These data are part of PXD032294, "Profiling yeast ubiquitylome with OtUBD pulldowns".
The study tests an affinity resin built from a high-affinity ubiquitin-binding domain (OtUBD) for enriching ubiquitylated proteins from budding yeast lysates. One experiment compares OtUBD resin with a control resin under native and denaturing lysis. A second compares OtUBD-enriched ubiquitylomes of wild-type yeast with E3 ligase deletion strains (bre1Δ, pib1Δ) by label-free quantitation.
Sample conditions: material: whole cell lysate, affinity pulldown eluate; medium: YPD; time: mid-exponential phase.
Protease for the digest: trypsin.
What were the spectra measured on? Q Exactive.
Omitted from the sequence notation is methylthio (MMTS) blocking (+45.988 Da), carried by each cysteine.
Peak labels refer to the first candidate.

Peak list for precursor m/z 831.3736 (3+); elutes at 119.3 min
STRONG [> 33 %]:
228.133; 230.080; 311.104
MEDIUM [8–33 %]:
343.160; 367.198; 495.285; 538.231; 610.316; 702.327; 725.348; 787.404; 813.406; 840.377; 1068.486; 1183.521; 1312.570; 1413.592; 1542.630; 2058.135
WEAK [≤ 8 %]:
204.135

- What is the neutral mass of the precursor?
  2491.099 Da = 3 × (m/z − 1.00728).

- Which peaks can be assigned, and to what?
  y(2) (204.135), y(3) (367.198), y(4) (495.285), y(5) (610.316), y(6) (725.348), y(7) (840.377), y(9) (1068.486), y(10) (1183.521), y(11) (1312.570), y(12) (1413.592), y(13) (1542.630), b(2) (311.104), b(4) (538.231), internal IN (228.133)

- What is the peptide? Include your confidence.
  1. YM[Oxidation]INIEGIETEDDLDDDKYGK: 99%